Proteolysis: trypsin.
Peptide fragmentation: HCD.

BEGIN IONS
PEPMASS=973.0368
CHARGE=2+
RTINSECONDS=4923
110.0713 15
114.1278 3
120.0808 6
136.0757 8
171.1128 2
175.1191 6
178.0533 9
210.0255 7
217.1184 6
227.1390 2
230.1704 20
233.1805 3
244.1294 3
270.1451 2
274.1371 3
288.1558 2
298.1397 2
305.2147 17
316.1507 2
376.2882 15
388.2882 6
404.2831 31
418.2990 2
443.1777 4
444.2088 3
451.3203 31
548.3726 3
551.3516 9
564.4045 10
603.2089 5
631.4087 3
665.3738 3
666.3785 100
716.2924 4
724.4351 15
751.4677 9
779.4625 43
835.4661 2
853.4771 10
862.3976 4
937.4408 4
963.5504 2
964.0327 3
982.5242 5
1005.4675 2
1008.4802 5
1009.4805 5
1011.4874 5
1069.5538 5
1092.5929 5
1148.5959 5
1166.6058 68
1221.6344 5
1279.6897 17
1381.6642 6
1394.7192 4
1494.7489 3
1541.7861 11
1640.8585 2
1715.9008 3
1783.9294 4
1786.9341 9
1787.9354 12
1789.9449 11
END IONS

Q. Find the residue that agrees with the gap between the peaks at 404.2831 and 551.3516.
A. For a gap of 147.0685, the match is phenylalanine (F), with residue mass 147.0684.

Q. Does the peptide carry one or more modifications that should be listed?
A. Yes (a TMTpro tag on the N-terminus, carbamidomethylation on C9 and a TMTpro tag on K11).

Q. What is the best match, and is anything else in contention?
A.
#1 [TMTpro]-VFDIPSEEC[Carbamidomethyl]IK[TMTpro]: confident

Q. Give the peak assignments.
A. b3 at 666.38 | y7 at 1166.61 | b4 at 779.46 | y1 at 451.32 | b1 at 404.28 | y8 at 1279.69 | whole tag at 305.21 | y3 at 724.44 | a1 at 376.29 | y10 at 1541.79 | y4 at 853.48 | y2 at 564.40 | a4 at 751.47 | b2 at 551.35 | imm(F) at 120.08 | b9 at 1381.66 | b8 at 1221.63 | y6 at 1069.55 | y5 at 982.52 | y7-H2O at 1148.60 | b7 at 1092.59 | PSEEC[Carbamidomethyl] internal at 603.21 | y9 at 1394.72 | PSEEC[Carbamidomethyl]I internal at 716.29 | PSEE internal at 443.18 | b10 at 1494.75 | precursor-H2O²⁺ at 964.03 | y4-H2O at 835.47 | b6 at 963.55